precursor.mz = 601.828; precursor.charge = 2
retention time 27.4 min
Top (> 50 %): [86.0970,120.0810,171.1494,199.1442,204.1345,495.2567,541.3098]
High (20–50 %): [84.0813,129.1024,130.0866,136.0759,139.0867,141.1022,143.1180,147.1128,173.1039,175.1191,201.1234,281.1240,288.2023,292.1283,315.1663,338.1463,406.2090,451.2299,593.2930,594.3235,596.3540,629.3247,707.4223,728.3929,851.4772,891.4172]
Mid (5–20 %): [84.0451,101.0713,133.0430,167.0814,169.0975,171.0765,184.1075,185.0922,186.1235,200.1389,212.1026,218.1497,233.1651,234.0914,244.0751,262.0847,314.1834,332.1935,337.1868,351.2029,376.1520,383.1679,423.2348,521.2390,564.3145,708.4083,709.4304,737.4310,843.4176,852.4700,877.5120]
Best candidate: [Carbamidomethyl]-GPNGLLVYQGK (0.70)
Ion assignments: immonium Q-NH3 at 84.0451, immonium K-NH3 at 84.0813, immonium L/I at 86.0970, immonium Q at 101.0713, y_1-H2O at 129.1024, y_1-NH3 at 130.0866, immonium Y at 136.0759, y_1 at 147.1128, a_2 at 184.1075, y_2-H2O at 186.1235, y_2 at 204.1345, b_2 at 212.1026, y_3-H2O at 314.1834, y_3-NH3 at 315.1663, y_3 at 332.1935, b_4 at 383.1679, y_4 at 495.2567, y_5 at 594.3235, b_7 at 708.4083, y_8 at 877.5120

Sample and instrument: The sample was sourced from Mus musculus. The study asks whether intra-articular senolytic treatment (UBX0101, a p53/MDM2 interaction inhibitor) changes oxidative post-translational modifications (advanced glycation and lipoxidation end products) and protein abundance in knee joint cartilage of young and aged mice with surgically induced osteoarthritis. Young (10 week) and aged (19 month) male mice received anterior cruciate ligament transection and then vehicle or UBX0101 injections, and cartilage proteins were analysed by label-free proteomics. Sample conditions: strain: C57BL/6; material: knee joint cartilage; health: osteoarthritis (anterior cruciate ligament transection). The digestion used trypsin. The instrument was Q Exactive HF.